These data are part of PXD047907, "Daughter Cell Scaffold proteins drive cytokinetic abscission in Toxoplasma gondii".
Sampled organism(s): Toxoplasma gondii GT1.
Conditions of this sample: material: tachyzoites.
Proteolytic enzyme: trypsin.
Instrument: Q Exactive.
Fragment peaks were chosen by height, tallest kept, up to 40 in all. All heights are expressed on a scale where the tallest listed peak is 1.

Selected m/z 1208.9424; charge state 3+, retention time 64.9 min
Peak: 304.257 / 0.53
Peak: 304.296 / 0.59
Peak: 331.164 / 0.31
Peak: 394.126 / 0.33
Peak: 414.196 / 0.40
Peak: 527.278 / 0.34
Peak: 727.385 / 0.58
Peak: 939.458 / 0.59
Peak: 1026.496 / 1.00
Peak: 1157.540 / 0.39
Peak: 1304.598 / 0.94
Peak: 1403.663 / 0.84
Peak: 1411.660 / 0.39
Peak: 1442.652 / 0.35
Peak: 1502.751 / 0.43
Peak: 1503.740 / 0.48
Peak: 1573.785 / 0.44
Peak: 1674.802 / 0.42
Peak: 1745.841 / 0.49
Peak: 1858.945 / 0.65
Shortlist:
- TTQTLLC[Carbamidomethyl]SGTFLGEASVLATAVVFMSPDHGC[Carbamidomethyl]LLK, probability 90%
Modifications: carbamidomethylation on C7 and carbamidomethylation on C31 | Elemental formula: C159H258N40O50S3 | Monoisotopic mass: 3623.8038 Da | Mass error: +0.4 ppm | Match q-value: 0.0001 | Species: Toxoplasma gondii | Observed mass: 3623.805 Da
Fragment assignments:
331.164 b3
414.196 b4-H2O
527.278 b5-H2O
727.385 y6
939.458 y8
1026.496 y9
1157.540 y10
1304.598 y11
1403.663 y12
1502.751 y13
1573.785 y14
1674.802 y15
1745.841 y16
1858.945 y17